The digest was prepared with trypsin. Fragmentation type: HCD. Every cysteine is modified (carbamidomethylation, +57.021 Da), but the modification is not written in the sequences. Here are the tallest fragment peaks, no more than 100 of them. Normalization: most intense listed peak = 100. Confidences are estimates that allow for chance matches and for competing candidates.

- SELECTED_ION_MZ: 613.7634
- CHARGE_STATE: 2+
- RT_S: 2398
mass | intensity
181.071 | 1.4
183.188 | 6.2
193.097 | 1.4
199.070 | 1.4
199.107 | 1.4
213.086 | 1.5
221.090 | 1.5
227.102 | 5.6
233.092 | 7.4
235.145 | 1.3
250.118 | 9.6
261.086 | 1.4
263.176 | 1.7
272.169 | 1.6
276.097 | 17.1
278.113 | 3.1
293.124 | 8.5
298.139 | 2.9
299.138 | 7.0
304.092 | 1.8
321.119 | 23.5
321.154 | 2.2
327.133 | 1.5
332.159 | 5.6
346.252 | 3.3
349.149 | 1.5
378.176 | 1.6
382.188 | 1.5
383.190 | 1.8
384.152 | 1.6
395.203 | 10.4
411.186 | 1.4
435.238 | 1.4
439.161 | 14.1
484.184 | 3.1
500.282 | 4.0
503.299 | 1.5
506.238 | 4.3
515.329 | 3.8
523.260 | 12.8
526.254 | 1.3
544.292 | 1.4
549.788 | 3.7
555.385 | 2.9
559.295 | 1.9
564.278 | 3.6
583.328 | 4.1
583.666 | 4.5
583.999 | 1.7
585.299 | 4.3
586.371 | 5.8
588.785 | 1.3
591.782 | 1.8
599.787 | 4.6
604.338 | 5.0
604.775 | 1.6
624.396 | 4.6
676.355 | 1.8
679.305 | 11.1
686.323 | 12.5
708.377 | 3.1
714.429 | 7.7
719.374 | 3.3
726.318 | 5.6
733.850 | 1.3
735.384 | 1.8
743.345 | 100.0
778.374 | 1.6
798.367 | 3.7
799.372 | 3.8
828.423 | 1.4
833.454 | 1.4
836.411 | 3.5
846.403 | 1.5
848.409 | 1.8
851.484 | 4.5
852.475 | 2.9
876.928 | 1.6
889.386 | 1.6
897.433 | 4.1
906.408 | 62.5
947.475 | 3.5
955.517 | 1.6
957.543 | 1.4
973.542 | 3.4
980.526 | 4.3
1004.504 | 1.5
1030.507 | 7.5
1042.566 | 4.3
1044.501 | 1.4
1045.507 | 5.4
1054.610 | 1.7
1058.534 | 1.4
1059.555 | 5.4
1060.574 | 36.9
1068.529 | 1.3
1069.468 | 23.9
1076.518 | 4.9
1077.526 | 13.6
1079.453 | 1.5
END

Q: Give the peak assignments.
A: 395.203 = y3 +GYR, 523.260 = y4 +Q, 686.323 = y5 +Y, 743.345 = y6 +G, 906.408 = y7 +Y, 1069.468 = y8 +Y, 321.119 = b2 +[Carbamyl]-NY, 484.184 = b3 +Y, 321.154 = y2-NH3, 378.176 = y3-NH3, 506.238 = y4-NH3, 726.318 = y6-NH3, 889.386 = y7-NH3, 304.092 = b2-NH3, 293.124 = a2, 193.097 = int YG-CO, 221.090 = int YG, 299.138 = int YY-CO, 327.133 = int YY, 349.149 = int GYQ, 384.152 = int YYG

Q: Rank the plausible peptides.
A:
1. [Carbamyl]-NYYGYQGYR [99%]

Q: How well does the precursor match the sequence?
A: That is an error of -2.4 ppm, since the calculated m/z is 613.7649.

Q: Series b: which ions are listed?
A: b2 and b3.